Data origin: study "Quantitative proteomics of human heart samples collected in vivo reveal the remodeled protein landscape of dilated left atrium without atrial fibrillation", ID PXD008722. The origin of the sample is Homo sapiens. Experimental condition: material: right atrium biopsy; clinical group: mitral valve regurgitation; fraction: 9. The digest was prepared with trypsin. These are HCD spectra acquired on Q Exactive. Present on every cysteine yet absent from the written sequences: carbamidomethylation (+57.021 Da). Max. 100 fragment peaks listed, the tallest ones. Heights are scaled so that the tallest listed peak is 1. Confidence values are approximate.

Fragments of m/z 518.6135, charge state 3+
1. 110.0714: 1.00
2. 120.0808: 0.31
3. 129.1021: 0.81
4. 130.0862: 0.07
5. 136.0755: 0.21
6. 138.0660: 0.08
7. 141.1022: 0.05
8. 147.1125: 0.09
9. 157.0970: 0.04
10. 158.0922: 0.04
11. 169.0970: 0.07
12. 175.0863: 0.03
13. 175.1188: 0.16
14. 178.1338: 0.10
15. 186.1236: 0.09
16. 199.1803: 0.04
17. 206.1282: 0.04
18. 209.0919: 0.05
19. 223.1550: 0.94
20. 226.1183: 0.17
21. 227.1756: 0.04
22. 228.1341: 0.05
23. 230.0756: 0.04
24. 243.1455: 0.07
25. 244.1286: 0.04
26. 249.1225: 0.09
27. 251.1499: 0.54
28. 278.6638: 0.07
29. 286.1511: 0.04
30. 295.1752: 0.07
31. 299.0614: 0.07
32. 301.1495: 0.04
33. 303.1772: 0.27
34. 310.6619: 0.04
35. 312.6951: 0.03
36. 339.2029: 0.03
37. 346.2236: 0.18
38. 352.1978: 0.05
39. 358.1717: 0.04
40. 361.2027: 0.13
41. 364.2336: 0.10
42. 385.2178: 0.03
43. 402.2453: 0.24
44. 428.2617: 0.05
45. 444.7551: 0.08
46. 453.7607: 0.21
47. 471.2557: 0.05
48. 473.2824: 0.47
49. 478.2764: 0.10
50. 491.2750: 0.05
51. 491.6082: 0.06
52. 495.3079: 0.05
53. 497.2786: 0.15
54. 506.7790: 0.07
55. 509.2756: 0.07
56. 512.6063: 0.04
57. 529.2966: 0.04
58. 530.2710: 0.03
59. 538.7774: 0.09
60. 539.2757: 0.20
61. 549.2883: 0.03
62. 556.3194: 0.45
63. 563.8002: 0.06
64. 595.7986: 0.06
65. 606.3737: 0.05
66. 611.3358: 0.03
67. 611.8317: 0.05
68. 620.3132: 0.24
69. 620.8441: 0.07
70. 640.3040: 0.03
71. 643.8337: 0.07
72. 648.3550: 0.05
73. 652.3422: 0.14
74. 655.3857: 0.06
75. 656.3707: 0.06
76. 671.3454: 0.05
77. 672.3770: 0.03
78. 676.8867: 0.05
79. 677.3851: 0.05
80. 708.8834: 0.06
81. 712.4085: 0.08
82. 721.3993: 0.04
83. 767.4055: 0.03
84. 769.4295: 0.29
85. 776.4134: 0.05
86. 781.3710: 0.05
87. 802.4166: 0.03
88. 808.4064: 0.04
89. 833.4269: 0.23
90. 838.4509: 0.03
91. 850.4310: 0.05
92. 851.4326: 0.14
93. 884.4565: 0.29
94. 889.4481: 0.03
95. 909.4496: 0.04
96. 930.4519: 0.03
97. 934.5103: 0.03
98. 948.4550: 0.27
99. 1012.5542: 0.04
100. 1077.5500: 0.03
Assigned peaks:
- imm(H), 110.0714
- GV-CO internal, 129.1021
- GV internal, 157.0970
- y1-NH3, 158.0922
- y1, 175.1188
- IL-CO internal, 199.1803
- a2, 223.1550
- IL internal, 227.1756
- LN internal, 228.1341
- N(deam)GG internal, 230.0756
- NK internal, 243.1455
- KN(deam) internal, 244.1286
- b2, 251.1499
- y6-CH4SO++, 278.6638
- y3-NH3, 286.1511
- b5-NH3++, 295.1752
- KN(deam)G internal, 301.1495
- y3, 303.1772
- y6++, 310.6619
- b3-H2O, 346.2236
- b6-H2O++, 352.1978
- NKN(deam) internal, 358.1717
- b6++, 361.2027
- b3, 364.2336
- y4-NH3, 385.2178
- y4, 402.2453
- LNKN(deam) internal, 471.2557
- y5, 473.2824
- b4, 478.2764
- precursor-CH4SO+++, 497.2786
- y11-CH4SO++, 506.7790
- precursor-H2O+++, 512.6063
- y11-NH3++, 530.2710
- y11++, 538.7774
- y6-CH4SO, 556.3194
- y12-CH4SO++, 563.8002
- y12++, 595.7986
- b5, 606.3737
- y6, 620.3132
- y13-NH3++, 643.8337
- y13++, 652.3422
- y7-CH4SO, 655.3857
- y14-CH4SO++, 676.8867
- y14-CH4SO++ isotope, 677.3851
- y14++, 708.8834
- y8-CH4SO, 712.4085
- b6, 721.3993
- y9-CH4SO, 769.4295
- y8, 776.4134
- y9, 833.4269
- y10-CH4SO, 884.4565
- b9, 934.5103
- y10, 948.4550
- y11-CH4SO, 1012.5542
Leading candidate: HILNKN(deam)GGVM(ox)AVGAR
Probability: 0.99
Molecular formula: C65H112N22O20S
Matched intensity: 72%
Bonds covered: 12 of 14
Protein: Translational activator of cytochrome c oxidase 1 (TACO1, Q9BSH4)
Location: 166-180
Organism: Homo sapiens